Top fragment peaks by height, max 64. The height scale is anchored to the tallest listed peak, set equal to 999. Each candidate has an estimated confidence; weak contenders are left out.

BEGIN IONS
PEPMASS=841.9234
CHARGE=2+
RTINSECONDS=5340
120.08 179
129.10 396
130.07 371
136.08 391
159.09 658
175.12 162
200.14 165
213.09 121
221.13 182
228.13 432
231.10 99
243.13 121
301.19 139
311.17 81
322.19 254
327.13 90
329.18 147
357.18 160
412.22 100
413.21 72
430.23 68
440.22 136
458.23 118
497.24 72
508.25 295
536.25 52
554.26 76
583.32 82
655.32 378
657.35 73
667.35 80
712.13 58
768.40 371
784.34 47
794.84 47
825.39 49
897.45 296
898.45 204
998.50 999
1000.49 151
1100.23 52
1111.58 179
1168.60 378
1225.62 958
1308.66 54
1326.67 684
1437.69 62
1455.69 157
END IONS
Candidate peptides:
1) GGIETGGITELFGEFR (99%)
Calculated monoisotopic mass: 1681.8312 Da
Precursor mass error: +0.7 ppm
Bond coverage: 12 of 15
Protein match: DNA repair protein RAD51 homolog (PF3D7_1107400, Q8IIS8)
Species: Plasmodium falciparum
Observed mass: 1681.832 Da
Order not fixed by the main ion series: G1-I3, G13-E14
Peak labels: 998.50 = y8 | 1225.62 = y11 | 1326.67 = y12 | 228.13 = b3 | 1168.60 = y10 | 655.32 = y5 | 768.40 = y6 | 897.45 = y7 | 508.25 = y4 | 322.19 = y2 | 120.08 = F immonium | 1111.58 = y9 | 200.14 = a3 | 175.12 = y1 | 357.18 = b4 | 329.18 = a4 | 440.22 = b5-18 | 213.09 = internal ET-18 | 243.13 = internal IE | 458.23 = b5 | 231.10 = internal ET | 667.35 = b8-18 | 554.26 = b7-18 | 497.24 = b6-18 | 430.23 = a5 | 1437.69 = y13-18 | 1308.66 = y12-18

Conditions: The sample material stems from Plasmodium falciparum 3D7. The sample: strain: 3D7. The protein sample was treated with trypsin for digestion. MS2 spectra: HCD, acquired on Q Exactive HF-X.